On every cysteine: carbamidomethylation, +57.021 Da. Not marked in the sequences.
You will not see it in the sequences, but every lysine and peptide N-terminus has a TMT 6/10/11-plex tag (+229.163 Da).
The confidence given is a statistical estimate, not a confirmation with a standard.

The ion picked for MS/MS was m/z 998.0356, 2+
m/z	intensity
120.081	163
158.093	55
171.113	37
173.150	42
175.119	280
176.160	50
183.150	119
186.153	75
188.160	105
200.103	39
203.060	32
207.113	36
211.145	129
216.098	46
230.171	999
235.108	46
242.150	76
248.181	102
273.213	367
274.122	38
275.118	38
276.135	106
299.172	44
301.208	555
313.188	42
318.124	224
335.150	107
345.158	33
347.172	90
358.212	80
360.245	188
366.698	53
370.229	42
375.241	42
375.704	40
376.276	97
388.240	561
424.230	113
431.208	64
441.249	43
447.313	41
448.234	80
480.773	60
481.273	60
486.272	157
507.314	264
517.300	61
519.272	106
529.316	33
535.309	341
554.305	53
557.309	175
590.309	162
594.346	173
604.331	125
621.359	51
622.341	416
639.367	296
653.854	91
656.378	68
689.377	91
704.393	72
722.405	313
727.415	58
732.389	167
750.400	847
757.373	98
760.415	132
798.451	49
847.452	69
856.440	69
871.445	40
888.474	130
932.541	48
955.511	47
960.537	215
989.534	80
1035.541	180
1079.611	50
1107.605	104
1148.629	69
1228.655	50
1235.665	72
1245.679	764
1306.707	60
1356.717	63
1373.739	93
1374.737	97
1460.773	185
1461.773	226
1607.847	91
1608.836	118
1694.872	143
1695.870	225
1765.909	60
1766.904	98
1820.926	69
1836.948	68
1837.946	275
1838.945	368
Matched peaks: tag ion 230.17; b5 750.40; y11 1245.68; b2 388.24; b1 301.21; b4 622.34; a1 273.21; b3 535.31; a5 722.41; y1 175.12; a3 507.31; y13 isotope 1461.77; y15 isotope 1695.87; y2-NH3 318.12; b7 960.54; a2 360.25; y13 1460.77; y9 1035.54; int PLFQA 557.31; a4 594.35; b5-H2O 732.39; imm F 120.08; y5 590.31; int QPLF 486.27; y15 1694.87; y7 760.42; y8 888.47; int PL 211.15; b4-H2O 604.33; int PL-CO 183.15; y14 isotope 1608.84; y2 335.15; y4 519.27; int FQ 276.14; b8 1107.61; y12 isotope 1374.74; y12 1373.74; y14 1607.85; y6 689.38; int FQA 347.17; prec-NH3^2 989.53; y3 448.23; int PLF 358.21; int AVA 242.15; b9 1235.67; y10 1148.63; b6 847.45; int PLFQAV 656.38; y3-NH3 431.21; y12-NH3 1356.72; b3-H2O 517.30; b10 1306.71; y1-NH3 158.09; y11-NH3 1228.66; a8 1079.61; a7 932.54; int SF 235.11; int SQ 216.10; int QAV 299.17; b2-H2O 370.23; int AVAA 313.19; y8-NH3 871.45; int QA 200.10; int IC 274.12; int AV 171.11; int SF-CO 207.11; int AIC 345.16
Putative peptide: ASFSQPLFQAVAAICR
Conf.: 99%
Theoretical neutral mass: 1994.0611 Da
Bonds covered: 15 of 15
Taxon: Homo sapiens
Neutral mass: 1994.057 Da

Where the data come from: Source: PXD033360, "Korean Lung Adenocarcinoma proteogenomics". The biological material was derived from Homo sapiens. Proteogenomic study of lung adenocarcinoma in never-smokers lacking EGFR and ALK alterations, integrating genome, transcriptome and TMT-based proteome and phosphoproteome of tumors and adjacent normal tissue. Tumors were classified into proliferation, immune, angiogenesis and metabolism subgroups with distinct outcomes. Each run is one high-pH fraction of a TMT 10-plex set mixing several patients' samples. Conditions of this sample: material: lung tissue; clinical group: never-smoker lung adenocarcinoma without EGFR or ALK alteration; extract: tryptic peptides, high-pH reversed-phase fraction, global proteome; fraction: 1. Digestion: trypsin. Fragmentation: HCD; instrument: Q Exactive.